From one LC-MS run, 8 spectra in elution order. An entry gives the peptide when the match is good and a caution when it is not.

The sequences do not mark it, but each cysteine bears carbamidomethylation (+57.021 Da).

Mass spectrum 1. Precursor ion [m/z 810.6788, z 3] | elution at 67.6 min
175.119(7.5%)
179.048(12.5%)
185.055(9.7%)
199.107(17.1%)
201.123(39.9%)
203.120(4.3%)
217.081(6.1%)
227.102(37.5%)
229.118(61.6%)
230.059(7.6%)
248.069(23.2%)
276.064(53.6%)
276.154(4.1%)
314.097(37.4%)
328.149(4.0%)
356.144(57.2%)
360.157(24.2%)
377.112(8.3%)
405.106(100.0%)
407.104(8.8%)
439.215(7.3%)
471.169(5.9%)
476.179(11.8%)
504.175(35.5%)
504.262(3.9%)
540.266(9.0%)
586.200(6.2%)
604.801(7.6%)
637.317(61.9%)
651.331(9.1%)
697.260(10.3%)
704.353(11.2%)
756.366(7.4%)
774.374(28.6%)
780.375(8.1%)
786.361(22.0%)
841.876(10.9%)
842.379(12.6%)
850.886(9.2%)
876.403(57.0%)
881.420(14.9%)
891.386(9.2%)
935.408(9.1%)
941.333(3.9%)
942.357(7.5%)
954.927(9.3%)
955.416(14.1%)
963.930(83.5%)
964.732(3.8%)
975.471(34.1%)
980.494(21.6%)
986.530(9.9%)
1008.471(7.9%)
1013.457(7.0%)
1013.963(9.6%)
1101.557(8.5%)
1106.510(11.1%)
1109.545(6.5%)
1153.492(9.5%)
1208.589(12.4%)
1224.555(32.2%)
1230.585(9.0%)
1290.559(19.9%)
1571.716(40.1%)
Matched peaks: 276.15 (y2 +EK), 439.22 (y3 +Y), 540.27 (y4 +T), 637.32 (y5 +P), 774.37 (y6 +H), 986.53 (y8 +LV), 1101.56 (y9 +D), 1230.59 (y10 +E), 1571.72 (y13 +PED), 786.36 (y13(2+)), 850.89 (y14(2+) +E), 963.93 (y16(2+) +PE), 1013.46 (y17(2+) +V), 276.06 (b2 +N[Deamidated]C), 405.11 (b3 +E), 504.18 (b4 +V), 756.37 (y6-H2O), 841.88 (y14-H2O(2+)), 842.38 (y14-NH3(2+)), 954.93 (y16-H2O(2+)), 955.42 (y16-NH3(2+)), 248.07 (a2), 377.11 (a3), 476.18 (a4), 199.11 (internal PT), 201.12 (internal EV-CO), 227.10 (internal PE), 229.12 (internal EV), 356.14 (internal PEE), 471.17 (internal EPED), 586.20 (internal PEDED), 697.26 (internal PEEPED), 1013.96 (y17(2+) M+1)
Likeliest peptide: N[Deamidated]CEVPEEPEDEDLVHPTYEK (confidence 0.99)
Monoisotopic mass: 2429.0217 Da
Order not shown by the fragments: N1-C2, P5-E6, P8-D10, L13-V14, E19-K20

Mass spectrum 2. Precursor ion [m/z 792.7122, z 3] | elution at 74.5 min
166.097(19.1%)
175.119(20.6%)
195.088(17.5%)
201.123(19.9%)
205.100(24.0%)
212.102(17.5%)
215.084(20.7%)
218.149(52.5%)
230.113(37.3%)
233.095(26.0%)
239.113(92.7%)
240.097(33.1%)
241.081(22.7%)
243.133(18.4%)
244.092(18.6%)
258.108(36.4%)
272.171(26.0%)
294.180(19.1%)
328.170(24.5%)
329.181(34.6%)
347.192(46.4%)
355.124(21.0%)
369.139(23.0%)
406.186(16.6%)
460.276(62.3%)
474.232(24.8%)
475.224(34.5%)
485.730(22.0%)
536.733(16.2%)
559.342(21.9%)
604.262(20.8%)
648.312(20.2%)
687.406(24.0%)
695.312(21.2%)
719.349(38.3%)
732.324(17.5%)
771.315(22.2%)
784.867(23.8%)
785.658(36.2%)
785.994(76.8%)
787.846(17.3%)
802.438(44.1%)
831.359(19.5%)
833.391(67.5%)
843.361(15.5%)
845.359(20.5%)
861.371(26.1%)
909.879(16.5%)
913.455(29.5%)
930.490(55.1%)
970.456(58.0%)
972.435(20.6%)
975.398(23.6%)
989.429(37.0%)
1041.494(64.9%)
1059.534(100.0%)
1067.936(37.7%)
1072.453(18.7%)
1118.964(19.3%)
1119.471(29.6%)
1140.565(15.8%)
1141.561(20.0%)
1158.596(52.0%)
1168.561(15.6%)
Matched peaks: 218.15 (y2 +AK), 347.19 (y3 +E), 460.28 (y4 +L), 559.34 (y5 +V), 687.41 (y6 +Q), 802.44 (y7 +D), 930.49 (y8 +Q), 1059.53 (y9 +E), 1158.60 (y10 +V), 233.10 (b2 +MT), 475.22 (b4 +LE), 604.26 (b5 +E), 732.32 (b6 +Q), 861.37 (b7 +E), 989.43 (b8 +Q), 201.12 (y2-NH3), 329.18 (y3-H2O), 913.46 (y8-NH3), 1141.56 (y10-NH3), 215.08 (b2-H2O), 328.17 (b3-H2O), 843.36 (b7-H2O), 1072.45 (b9-H2O), 205.10 (a2), 212.10 (internal QT-H2O), 230.11 (internal QT), 240.10 (internal EQ-H2O), 243.13 (internal LE), 244.09 (internal QD), 258.11 (internal EQ)
Likeliest peptide: MTLEEQEQTQVEQDQVLEAK (confidence 0.99)
Monoisotopic mass: 2375.1162 Da
Order not shown by the fragments: M1-T2, L3-E4, T9-Q10, A19-K20

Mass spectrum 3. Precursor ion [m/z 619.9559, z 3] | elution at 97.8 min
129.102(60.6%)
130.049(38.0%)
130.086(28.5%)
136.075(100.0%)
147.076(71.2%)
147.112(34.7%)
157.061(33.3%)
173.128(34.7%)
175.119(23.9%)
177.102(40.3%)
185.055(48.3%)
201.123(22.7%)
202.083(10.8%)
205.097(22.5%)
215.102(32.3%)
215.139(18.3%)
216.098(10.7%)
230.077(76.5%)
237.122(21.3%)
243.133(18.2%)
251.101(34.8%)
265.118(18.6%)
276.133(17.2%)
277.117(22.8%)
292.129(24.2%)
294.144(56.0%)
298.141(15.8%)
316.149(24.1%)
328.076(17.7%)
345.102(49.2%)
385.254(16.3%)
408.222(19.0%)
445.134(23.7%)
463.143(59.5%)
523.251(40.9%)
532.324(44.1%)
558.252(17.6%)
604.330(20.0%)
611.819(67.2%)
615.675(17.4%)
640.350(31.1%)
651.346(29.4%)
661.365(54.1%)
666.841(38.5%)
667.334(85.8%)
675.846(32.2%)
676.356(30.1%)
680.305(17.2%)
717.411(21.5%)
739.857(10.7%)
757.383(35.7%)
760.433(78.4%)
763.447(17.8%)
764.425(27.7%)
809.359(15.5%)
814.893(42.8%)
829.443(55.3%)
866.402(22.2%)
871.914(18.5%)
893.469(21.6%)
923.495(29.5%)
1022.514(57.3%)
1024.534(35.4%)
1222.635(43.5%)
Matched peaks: 147.11 (y1 +K), 408.22 (y3 +NF), 523.25 (y4 +D), 651.35 (y5 +K), 764.43 (y6 +L), 893.47 (y7 +E), 1022.51 (y8 +E), 1222.64 (y10 +SI), 611.82 (y10(2+)), 675.85 (y11(2+) +Q), 757.38 (y12(2+) +Y), 814.89 (y13(2+) +D), 871.91 (y14(2+) +N), 230.08 (b2 +N[Deamidated]N), 345.10 (b3 +D), 129.10 (y1-H2O), 130.09 (y1-NH3), 666.84 (y11-H2O(2+)), 667.33 (y11-NH3(2+)), 328.08 (b3-NH3), 202.08 (a2), 136.08 (imm. Y)
Likeliest peptide: N[Deamidated]NDYQSIEELKDNFK (confidence 0.80); NN[Deamidated]DYQSIEELKDNFK (confidence 0.20)
These differ only in where the modification sits.

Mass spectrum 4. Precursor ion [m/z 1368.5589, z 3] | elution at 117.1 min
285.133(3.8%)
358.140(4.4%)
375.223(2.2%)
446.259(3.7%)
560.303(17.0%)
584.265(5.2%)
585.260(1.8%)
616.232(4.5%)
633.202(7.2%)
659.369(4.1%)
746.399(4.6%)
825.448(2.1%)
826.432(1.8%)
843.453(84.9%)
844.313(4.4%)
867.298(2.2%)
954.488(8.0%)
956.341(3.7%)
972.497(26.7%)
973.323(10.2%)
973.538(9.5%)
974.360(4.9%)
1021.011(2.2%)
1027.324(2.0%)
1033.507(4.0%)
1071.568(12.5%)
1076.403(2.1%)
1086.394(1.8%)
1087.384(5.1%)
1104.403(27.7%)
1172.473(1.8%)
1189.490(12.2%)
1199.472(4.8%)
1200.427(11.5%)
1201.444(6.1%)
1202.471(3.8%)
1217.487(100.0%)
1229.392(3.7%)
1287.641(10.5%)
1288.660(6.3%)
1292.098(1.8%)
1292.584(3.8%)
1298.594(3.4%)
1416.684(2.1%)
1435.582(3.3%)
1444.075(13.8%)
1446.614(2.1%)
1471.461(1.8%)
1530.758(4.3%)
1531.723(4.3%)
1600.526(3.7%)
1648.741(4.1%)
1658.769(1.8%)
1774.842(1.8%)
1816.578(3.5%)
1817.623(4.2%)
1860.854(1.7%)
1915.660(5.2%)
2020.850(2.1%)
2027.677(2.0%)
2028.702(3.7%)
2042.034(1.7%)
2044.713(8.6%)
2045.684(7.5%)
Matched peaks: 375.22 (y3 +DLK), 446.26 (y4 +A), 560.30 (y5 +N), 659.37 (y6 +V), 746.40 (y7 +S), 843.45 (y8 +P), 972.50 (y9 +E), 1071.57 (y10 +V), 1287.64 (y12 +SE), 1416.68 (y13 +E), 1658.77 (y15 +QN), 1860.85 (y17 +SD), 2020.85 (y18 +C), 1444.08 (y25(2+)), 285.13 (b2 +HF), 616.23 (b5 +SED), 844.31 (b7 +NN), 1104.40 (b9 +EM), 1217.49 (b10 +I), 825.45 (y8-H2O), 826.43 (y8-NH3), 954.49 (y9-H2O), 1435.58 (y25-NH3(2+)), 956.34 (b8-NH3), 1086.39 (b9-H2O), 1087.38 (b9-NH3), 1199.47 (b10-H2O), 1076.40 (a9), 1189.49 (a10), 358.14 (internal PME), 584.27 (internal PSVNAD), 633.20 (internal PMECD)
Likeliest peptide: HFSEDNNEMIPMECDSFCSDQNESEVEPSVNADLK (confidence 0.99)
Monoisotopic mass: 4102.6449 Da
Order not shown by the fragments: H1-F2, S3-D5, E8-M9, P11-F17, S19-D20, Q21-N22, S24-E25, D33-K35

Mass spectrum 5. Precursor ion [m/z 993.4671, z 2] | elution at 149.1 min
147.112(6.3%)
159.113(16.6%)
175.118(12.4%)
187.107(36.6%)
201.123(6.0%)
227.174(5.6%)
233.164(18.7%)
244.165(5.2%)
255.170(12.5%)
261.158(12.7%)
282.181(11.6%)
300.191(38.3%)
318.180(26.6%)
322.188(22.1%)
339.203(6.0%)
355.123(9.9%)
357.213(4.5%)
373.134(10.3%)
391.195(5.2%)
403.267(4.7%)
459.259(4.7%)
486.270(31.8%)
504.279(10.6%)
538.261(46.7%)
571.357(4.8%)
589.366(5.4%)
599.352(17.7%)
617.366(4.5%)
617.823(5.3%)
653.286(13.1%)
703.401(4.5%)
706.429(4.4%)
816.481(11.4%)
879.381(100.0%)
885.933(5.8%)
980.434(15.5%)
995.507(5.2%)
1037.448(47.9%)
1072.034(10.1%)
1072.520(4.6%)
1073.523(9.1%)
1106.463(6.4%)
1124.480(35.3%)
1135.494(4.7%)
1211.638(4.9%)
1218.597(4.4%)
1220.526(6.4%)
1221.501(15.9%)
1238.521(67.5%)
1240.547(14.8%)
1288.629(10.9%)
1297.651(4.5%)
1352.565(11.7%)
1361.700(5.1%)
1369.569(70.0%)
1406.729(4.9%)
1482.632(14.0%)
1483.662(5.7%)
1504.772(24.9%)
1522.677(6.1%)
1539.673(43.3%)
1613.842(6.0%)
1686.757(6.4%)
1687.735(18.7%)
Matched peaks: 175.12 (y1 +R), 322.19 (y2 +F), 538.26 (y4 +SE), 653.29 (y5 +D), 879.38 (y7 +PE), 980.43 (y8 +T), 1037.45 (y9 +G), 1124.48 (y10 +S), 1238.52 (y11 +N), 1369.57 (y12 +M), 1482.63 (y13 +L), 1539.67 (y14 +G), 1686.76 (y15 +F), 187.11 (b2 +SV), 300.19 (b3 +L), 504.28 (b5 +FG), 617.37 (b6 +L), 1106.46 (y10-H2O), 1220.53 (y11-H2O), 1221.50 (y11-NH3), 282.18 (b3-H2O), 486.27 (b5-H2O), 599.35 (b6-H2O), 159.11 (a2), 589.37 (a6), 233.16 (internal LF-CO), 261.16 (internal LF), 318.18 (internal LFG)
Likeliest peptide: SVLFGLMNSGTPEDSEFR (confidence 0.99)
Monoisotopic mass: 1984.9200 Da
Order not shown by the fragments: S1-V2, P12-E13, S15-E16

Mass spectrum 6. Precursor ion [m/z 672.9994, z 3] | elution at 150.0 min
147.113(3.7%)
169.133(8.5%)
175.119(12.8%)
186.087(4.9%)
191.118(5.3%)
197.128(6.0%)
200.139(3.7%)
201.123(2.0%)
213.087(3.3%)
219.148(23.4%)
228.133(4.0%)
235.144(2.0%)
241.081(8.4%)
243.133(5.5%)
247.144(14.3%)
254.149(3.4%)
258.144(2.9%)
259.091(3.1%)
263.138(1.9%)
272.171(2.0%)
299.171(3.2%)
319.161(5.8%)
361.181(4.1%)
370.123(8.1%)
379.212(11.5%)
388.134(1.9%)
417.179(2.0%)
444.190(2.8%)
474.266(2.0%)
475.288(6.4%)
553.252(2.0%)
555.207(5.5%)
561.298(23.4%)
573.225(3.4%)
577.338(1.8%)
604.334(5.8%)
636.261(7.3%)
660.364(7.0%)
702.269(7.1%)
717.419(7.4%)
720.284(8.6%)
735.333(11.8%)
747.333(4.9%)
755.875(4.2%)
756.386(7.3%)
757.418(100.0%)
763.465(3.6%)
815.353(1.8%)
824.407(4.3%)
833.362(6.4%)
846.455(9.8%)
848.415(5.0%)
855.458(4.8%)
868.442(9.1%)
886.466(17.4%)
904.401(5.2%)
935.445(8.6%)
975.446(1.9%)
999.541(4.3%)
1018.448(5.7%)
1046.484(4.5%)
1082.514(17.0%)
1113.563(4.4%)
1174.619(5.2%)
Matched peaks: 175.12 (y1 +R), 361.18 (y3 +AD), 474.27 (y4 +L), 561.30 (y5 +S), 660.36 (y6 +V), 757.42 (y7 +P), 379.21 (y7(2+)), 886.47 (y8 +E), 999.54 (y9 +L), 259.09 (b2 +EE), 388.13 (b3 +E), 720.28 (b7), 833.36 (b8 +I), 904.40 (b9 +A), 1018.45 (b10 +N), 868.44 (y8-H2O), 241.08 (b2-H2O), 370.12 (b3-H2O), 555.21 (b6-H2O), 702.27 (b7-H2O), 815.35 (b8-H2O), 169.13 (internal PV-CO), 186.09 (internal AN), 197.13 (internal PV), 200.14 (internal NL-CO), 201.12 (internal SL), 228.13 (internal NL), 243.13 (internal LE), 299.17 (internal IAN)
Likeliest peptide: EEEAGGFIANLEPVSLADR (confidence 0.99)
Monoisotopic mass: 2015.9800 Da
Order not shown by the fragments: A4-F7, A17-D18

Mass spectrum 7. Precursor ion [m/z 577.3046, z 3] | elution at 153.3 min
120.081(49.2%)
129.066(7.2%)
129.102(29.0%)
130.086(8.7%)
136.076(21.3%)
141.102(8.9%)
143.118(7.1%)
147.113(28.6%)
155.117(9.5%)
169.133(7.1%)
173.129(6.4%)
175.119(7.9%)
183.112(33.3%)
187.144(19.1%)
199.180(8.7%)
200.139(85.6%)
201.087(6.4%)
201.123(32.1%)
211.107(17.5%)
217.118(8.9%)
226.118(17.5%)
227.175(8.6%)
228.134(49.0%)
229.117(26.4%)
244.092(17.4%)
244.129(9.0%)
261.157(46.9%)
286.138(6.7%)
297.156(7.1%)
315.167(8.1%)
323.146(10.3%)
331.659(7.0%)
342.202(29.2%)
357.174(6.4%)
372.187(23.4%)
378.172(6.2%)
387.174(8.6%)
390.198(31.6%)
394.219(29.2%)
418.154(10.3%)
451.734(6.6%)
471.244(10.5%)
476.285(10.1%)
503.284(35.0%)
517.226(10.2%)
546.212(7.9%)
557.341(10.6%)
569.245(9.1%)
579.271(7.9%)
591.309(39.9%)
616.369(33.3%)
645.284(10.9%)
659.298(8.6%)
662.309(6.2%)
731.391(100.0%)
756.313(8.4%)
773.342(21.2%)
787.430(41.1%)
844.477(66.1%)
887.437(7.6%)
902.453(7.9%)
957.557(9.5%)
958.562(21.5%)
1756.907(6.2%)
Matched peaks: 147.11 (y1 +K), 261.16 (y2 +N), 390.20 (y3 +E), 503.28 (y4 +L), 616.37 (y5 +L), 731.39 (y6 +D), 844.48 (y7 +I), 957.56 (y8 +L), 228.13 (b2 +NL), 315.17 (b3 +S), 517.23 (b5 +SD), 645.28 (b6 +Q), 773.34 (b7 +Q), 129.10 (y1-H2O), 130.09 (y1-NH3), 244.13 (y2-NH3), 372.19 (y3-H2O), 211.11 (b2-NH3), 297.16 (b3-H2O), 756.31 (b7-NH3), 200.14 (a2), 173.13 (internal LS-CO), 183.11 (internal LS-H2O), 199.18 (internal LI-CO), 201.12 (internal LS), 227.18 (internal LI), 229.12 (internal ID), 244.09 (internal DQ), 342.20 (internal LID), 357.17 (internal LEN), 418.15 (internal SSDQ), 471.24 (internal DLLE)
Likeliest peptide: NLSSDQQLIDLLENK (confidence 0.99)
Monoisotopic mass: 1728.8894 Da
Order not shown by the fragments: N1-L2, S4-D5

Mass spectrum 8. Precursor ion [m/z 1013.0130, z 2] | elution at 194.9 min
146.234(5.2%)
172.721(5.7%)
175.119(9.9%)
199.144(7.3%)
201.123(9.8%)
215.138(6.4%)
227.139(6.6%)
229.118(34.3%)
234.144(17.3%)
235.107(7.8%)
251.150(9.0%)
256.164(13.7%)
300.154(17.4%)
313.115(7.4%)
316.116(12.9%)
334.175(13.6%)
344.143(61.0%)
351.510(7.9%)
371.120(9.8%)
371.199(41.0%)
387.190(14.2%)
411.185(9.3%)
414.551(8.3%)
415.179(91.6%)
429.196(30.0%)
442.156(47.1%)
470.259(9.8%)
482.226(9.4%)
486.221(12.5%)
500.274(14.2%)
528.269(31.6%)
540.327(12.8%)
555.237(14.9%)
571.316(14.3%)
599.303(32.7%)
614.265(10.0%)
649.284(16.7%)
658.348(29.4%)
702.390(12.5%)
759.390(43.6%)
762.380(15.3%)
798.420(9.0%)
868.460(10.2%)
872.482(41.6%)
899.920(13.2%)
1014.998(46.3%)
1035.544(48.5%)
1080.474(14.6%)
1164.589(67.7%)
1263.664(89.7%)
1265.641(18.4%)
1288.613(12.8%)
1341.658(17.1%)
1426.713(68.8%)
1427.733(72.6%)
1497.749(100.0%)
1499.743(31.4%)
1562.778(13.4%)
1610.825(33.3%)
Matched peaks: 234.14 (y2 +SK), 371.20 (y3 +H), 571.32 (y5 +SI), 658.35 (y6 +S), 759.39 (y7 +T), 872.48 (y8 +I), 1035.54 (y9 +Y), 1164.59 (y10 +E), 1263.66 (y11 +V), 1426.71 (y12 +Y), 1497.75 (y13 +A), 1610.83 (y14 +I), 229.12 (b2 +VE), 344.14 (b3 +D), 415.18 (b4 +A), 528.27 (b5 +I), 599.30 (b6 +A), 201.12 (a2), 215.14 (internal IT), 235.11 (internal AY), 251.15 (internal IH), 256.16 (internal AIA), 300.15 (internal DAI), 334.18 (internal AYV), 429.20 (internal EDAI)
Likeliest peptide: VEDAIAYVEYITSSIHSK (confidence 0.99)
Monoisotopic mass: 2024.0102 Da
Order not shown by the fragments: V1-E2, S14-I15, S17-K18

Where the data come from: Biological source: Homo sapiens. The sample: strain: K562; treatment: none (nuclear proteome); extract: nuclear extract, FASP digest; method: label-free, SAX fractionation; fraction: SAX pH 3. Proteolytic enzyme: trypsin. Note that fragmentation was by HCD.